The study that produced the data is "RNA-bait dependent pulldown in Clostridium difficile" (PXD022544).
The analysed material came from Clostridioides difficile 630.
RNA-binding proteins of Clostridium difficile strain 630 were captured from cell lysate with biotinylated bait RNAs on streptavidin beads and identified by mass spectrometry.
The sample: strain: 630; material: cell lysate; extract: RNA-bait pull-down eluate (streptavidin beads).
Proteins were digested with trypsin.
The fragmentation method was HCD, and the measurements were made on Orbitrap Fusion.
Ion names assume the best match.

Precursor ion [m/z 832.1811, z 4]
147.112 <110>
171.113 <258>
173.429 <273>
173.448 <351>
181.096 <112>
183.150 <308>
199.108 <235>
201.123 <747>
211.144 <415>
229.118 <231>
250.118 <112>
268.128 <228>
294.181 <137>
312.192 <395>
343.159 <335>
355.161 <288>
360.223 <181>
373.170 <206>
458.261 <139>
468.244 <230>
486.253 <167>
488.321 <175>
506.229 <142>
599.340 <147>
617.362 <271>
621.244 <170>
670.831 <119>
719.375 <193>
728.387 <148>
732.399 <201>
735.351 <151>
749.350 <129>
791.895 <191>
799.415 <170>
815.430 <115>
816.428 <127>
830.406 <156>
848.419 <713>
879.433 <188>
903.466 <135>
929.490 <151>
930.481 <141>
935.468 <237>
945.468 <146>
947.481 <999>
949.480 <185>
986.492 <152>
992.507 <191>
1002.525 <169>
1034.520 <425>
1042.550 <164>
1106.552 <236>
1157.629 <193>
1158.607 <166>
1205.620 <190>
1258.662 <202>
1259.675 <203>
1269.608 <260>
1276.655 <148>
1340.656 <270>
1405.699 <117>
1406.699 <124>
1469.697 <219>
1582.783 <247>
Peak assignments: 147.11 y1, 360.22 y3, 488.32 y4, 617.36 y5, 732.40 y6, 879.43 y7, 992.51 y8, 1106.55 y9, 1269.61 y10, 1340.66 y11, 670.83 y11^2, 1469.70 y12, 735.35 y12^2, 1582.78 y13, 791.90 y13^2, 935.47 y16^2, 1034.52 y18^2, 229.12 b2, 343.16 b3, 506.23 b4, 621.24 b5, 749.35 b6, 848.42 b7, 947.48 b8, 1157.63 b10, 1258.66 b11, 815.43 y7-CH4SO, 1042.55 y9-CH4SO, 1205.62 y10-CH4SO, 1276.66 y11-CH4SO, 1405.70 y12-CH4SO, 903.47 y16-CH4SO^2, 1002.53 y18-CH4SO^2, 830.41 b7-H2O, 929.49 b8-H2O, 1158.61 b21-H2O^2, 201.12 a2, 171.11 TP-CO internal, 181.10 TP-H2O internal, 183.15 PL-CO internal, 199.11 TP internal, 211.14 PL internal, 294.18 PLT-H2O internal, 312.19 PLT internal, 355.16 DEK-H2O internal, 373.17 DEK internal, 599.34 PTSSIL internal, 1259.68 b11 M+1, 1406.70 y12-CH4SO M+1
Peptide call: DLNYDKVVPLTPTSSILEAYNLM[Oxidation]DEKNVK
Confidence: secure
Formula: C147H237N35O50S
Monoisotopic mass: 3324.6799 Da
Precursor mass error: +4.6 ppm
Share of listed intensity explained: 81%
Bond coverage: 22 of 28
Protein's organism: Clostridioides difficile